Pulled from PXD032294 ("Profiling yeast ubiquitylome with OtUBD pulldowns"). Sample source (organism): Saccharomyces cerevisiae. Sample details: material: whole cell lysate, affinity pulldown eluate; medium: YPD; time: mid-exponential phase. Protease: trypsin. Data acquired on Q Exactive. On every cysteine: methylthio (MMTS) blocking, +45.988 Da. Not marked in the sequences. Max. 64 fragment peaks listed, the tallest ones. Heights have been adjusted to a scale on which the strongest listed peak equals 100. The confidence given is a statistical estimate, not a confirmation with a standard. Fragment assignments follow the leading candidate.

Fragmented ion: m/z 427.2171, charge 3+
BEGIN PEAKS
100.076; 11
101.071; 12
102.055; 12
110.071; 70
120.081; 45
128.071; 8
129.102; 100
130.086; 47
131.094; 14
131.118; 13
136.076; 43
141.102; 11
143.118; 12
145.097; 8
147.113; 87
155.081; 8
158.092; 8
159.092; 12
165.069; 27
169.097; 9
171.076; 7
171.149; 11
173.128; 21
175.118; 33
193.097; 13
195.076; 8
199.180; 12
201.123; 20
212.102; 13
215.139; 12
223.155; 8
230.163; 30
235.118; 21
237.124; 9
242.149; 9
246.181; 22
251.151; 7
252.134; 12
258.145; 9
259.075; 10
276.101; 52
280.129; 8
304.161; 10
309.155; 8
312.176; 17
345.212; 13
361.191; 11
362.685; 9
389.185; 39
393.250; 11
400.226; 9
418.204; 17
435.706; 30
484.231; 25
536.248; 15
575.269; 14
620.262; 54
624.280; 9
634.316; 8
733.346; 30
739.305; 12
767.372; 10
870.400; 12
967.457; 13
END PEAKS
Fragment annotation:
y1 +R 175.118
y2 +E 304.161
y3 +N 418.204
y5 +SD 620.262
y6 +I 733.346
y7 +H 870.400
y7^2+ 435.706
y8 +P 967.457
y8^2+ 484.231
b2 +IQ 242.149
y1-NH3 158.092
y10-NH3^2+ 575.269
immonium Q 101.071
immonium E 102.055
immonium H 110.071
Best match: IQAPHISDNER
Certainty: 99%
Molecular formula: C53H86N18O19; Mass error: -1.7 ppm; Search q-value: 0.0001; Organism: Saccharomyces cerevisiae; Precursor neutral mass: 1278.629 Da; Residues the ladder does not order: I1-Q2, S7-D8